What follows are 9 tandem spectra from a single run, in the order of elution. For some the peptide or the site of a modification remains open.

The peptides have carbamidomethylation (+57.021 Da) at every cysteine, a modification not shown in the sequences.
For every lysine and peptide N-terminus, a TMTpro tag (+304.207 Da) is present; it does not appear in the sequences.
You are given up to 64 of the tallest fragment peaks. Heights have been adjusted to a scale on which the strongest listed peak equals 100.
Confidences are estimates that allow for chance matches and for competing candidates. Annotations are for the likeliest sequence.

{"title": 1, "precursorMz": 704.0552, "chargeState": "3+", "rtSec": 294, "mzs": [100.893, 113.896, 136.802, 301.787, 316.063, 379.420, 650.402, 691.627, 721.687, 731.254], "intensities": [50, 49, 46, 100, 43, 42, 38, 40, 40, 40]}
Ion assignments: 650.402: y6++
Candidates, best first:
  M(ox)DDETSVKEK (prob. 0.35)
  none of these (prob. 0.65)

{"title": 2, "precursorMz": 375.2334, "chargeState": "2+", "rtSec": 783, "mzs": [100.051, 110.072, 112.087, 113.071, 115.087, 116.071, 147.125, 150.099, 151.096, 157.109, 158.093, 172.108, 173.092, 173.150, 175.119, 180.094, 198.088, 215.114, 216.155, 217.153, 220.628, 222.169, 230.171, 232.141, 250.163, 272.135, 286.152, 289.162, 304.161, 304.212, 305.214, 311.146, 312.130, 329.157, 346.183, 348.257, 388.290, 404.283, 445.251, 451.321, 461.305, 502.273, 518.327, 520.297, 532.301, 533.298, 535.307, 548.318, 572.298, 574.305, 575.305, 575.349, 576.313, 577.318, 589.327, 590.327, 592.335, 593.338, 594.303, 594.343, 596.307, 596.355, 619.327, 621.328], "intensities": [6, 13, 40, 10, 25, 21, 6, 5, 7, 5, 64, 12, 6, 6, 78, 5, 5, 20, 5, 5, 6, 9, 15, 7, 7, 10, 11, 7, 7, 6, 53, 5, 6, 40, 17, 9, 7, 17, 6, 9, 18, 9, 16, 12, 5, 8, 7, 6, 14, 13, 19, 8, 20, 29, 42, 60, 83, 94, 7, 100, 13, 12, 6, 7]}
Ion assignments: none
Candidates, best first: not identified

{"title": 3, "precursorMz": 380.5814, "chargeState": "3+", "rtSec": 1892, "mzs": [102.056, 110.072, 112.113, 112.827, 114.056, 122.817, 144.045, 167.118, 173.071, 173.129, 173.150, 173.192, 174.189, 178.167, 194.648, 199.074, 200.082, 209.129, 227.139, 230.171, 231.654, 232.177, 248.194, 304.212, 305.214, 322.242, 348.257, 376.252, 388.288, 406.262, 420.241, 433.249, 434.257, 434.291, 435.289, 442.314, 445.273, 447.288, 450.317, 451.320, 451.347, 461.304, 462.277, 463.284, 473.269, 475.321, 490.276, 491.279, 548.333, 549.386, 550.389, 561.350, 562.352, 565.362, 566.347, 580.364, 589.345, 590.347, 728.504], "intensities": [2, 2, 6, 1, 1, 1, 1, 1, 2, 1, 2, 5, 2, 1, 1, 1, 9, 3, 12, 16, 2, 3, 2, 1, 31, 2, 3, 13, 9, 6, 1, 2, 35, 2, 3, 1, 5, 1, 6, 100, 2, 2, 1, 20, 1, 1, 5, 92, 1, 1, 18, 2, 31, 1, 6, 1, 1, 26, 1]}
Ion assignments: none
Candidates, best first: not identified

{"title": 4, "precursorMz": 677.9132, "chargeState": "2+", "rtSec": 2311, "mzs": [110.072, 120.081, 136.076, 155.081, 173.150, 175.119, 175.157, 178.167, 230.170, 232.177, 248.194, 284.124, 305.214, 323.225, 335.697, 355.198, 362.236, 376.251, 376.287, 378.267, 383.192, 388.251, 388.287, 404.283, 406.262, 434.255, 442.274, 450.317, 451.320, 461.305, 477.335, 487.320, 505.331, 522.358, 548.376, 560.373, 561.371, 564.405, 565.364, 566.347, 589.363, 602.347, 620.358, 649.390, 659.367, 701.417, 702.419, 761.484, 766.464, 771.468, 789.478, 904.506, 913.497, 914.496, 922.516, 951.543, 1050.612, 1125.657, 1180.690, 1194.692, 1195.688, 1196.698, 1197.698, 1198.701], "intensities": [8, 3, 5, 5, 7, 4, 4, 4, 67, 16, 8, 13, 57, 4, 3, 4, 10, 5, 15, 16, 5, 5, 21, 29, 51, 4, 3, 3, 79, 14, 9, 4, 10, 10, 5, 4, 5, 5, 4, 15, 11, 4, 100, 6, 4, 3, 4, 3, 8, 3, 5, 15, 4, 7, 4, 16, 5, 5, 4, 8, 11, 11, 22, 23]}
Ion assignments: 451.320: y1+ +K, 566.347: y2+ +D, 766.464: y4+ +SI, 951.543: y6+ +GQ, 404.283: b1+ +V, 461.305: b2+ +G, 589.363: b3+ +Q, 789.478: b5+ +SI, 904.506: b6+ +D, 659.367: b4-NH3+, 771.468: b5-H2O+, 376.287: a1+, 561.371: a3+, 761.484: a5+, 305.214: intact tag
Candidates, best first:
  VGQSIDK (prob. 0.45)
  none of these (prob. 0.55)

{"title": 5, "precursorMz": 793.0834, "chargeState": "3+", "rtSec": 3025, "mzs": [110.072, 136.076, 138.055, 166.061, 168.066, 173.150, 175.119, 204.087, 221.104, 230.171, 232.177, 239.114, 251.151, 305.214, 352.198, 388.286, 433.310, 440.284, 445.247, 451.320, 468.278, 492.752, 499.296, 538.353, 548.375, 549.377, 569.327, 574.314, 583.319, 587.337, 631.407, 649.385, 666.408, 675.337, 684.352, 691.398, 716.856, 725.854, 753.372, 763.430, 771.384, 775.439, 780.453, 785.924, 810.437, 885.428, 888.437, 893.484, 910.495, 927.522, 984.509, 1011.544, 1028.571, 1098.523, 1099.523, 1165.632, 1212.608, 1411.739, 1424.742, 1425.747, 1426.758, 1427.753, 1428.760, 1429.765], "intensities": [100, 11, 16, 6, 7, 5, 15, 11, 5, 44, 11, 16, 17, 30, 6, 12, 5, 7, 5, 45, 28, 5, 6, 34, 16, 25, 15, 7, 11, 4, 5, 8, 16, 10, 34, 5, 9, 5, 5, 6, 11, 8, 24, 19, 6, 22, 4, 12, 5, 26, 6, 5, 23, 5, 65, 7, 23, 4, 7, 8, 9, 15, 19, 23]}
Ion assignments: none
Candidates, best first: no confident match

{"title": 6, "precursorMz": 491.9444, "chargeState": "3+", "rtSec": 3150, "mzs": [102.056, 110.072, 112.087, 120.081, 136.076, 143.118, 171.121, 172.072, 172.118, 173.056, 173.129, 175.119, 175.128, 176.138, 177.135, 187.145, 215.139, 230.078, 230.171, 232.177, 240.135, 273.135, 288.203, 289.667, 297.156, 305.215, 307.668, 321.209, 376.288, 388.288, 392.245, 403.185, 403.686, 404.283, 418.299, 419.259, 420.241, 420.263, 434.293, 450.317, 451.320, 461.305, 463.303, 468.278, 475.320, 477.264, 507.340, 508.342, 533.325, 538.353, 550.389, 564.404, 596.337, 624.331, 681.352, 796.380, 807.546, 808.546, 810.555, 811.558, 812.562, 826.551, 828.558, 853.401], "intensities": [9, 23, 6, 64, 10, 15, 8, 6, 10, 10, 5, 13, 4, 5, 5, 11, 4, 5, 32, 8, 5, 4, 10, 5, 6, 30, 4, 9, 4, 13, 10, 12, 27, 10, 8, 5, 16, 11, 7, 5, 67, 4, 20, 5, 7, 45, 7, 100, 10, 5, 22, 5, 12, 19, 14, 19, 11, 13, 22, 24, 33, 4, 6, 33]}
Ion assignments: 451.320: y1+ +K, 508.342: y2+ +G, 420.241: b1+ +D, 477.264: b2+ +G, 624.331: b3+ +F, 681.352: b4+ +G, 796.380: b5+ +D, 853.401: b6+ +G, 434.293: y1-NH3+, 392.245: a1+, 596.337: a3+, 173.056: GD internal, 230.078: GDG internal, 120.081: Imm-F, 305.215: intact tag
Candidates, best first:
  DGFGDGIGK (prob. 0.99)
Stretches of unproven order: none

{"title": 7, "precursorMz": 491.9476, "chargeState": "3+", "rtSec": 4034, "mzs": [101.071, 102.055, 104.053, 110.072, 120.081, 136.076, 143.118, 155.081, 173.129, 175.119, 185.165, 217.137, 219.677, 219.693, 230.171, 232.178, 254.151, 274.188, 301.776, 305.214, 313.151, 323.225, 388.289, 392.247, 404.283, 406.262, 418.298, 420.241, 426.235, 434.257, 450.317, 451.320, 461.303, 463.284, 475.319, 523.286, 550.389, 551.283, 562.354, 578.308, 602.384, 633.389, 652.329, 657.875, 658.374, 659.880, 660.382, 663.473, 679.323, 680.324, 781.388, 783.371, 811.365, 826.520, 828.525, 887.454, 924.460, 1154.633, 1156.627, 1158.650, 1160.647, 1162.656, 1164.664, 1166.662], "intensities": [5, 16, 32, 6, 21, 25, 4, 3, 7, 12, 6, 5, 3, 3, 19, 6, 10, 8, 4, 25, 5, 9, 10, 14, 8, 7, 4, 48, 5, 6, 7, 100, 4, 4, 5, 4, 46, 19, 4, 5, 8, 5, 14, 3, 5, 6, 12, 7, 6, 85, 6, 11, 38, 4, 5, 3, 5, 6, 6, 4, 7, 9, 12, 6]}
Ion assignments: 451.320: y1+ +K, 550.389: y2+ +V, 663.473: y3+ +L, 420.241: b1+ +D, 551.283: b2+ +M, 680.324: b3+ +E, 811.365: b4+ +M, 392.247: a1+, 523.286: a2+, 652.329: a3+, 783.371: a4+, 102.055: Imm-E, 104.053: Imm-M, 305.214: intact tag
Candidates, best first:
  DMEMLVK (prob. 0.90)
Stretches of unproven order: none

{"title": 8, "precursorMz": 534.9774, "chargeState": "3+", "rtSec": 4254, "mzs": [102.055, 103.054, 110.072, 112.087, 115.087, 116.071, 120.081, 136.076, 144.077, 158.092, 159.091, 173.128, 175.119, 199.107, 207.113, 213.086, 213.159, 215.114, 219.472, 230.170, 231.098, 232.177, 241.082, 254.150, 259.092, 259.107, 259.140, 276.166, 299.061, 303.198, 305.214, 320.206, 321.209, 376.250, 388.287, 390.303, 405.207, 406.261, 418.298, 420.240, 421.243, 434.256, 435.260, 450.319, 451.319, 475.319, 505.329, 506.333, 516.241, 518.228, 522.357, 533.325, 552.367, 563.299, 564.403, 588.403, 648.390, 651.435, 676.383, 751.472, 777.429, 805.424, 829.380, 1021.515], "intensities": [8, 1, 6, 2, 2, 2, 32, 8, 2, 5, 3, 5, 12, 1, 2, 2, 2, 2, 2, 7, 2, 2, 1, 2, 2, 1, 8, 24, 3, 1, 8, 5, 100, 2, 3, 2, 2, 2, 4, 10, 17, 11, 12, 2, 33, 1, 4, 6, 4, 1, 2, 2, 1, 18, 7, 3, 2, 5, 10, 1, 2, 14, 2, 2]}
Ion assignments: 451.319: y1+ +K, 564.403: y2+ +I, 651.435: y3+ +S, 434.256: b1+ +E, 563.299: b2+ +E, 676.383: b3+ +I, 805.424: b4+ +E, 1021.515: b6-H2O+, 406.261: a1+, 648.390: a3+, 777.429: a4+, 102.055: Imm-E, 120.081: Imm-F, 305.214: intact tag
Candidates, best first:
  EEIEFSIK (prob. 0.95)
Stretches of unproven order: none

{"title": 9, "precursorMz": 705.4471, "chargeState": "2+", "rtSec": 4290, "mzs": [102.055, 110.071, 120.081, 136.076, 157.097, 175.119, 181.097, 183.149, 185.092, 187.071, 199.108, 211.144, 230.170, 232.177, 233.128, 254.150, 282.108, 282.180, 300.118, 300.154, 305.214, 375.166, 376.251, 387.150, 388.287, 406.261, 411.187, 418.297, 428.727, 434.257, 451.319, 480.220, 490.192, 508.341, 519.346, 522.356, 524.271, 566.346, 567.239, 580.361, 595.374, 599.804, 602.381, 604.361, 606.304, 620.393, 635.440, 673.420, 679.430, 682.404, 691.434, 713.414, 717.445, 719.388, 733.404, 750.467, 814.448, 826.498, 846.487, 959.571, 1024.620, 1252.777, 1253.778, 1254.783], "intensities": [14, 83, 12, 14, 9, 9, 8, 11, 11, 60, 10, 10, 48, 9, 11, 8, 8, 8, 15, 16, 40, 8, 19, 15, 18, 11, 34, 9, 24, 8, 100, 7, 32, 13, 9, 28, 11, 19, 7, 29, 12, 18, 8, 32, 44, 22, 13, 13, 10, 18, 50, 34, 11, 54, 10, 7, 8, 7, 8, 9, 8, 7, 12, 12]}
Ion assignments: 451.319: y1+ +K, 434.257: b1+ +E, 604.361: b3+ +GL, 733.404: b4+ +E, 846.487: b5+ +L, 959.571: b6+ +L, 406.261: a1+, 102.055: Imm-E, 305.214: intact tag
Candidates, best first:
  EGLELLK (prob. 0.35)
  AIDILEK (prob. 0.05)
  none of these (prob. 0.60)
The fragments do not clearly separate these candidates.

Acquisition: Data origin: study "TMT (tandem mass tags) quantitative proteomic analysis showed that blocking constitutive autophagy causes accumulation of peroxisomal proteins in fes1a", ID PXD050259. Sample from Arabidopsis thaliana. Nine-day-old seedlings were lysed in SDT buffer, digested with trypsin by FASP, and 100 µg peptides per sample were TMT-labelled. The pooled peptides were fractionated and analysed by LC-MS/MS on a Q Exactive HF. Sample details: material: seedlings; medium: MS solid medium. Digestion of the proteins employed trypsin. The mass spectrometer used was Q Exactive HF, with HCD as the fragmentation method.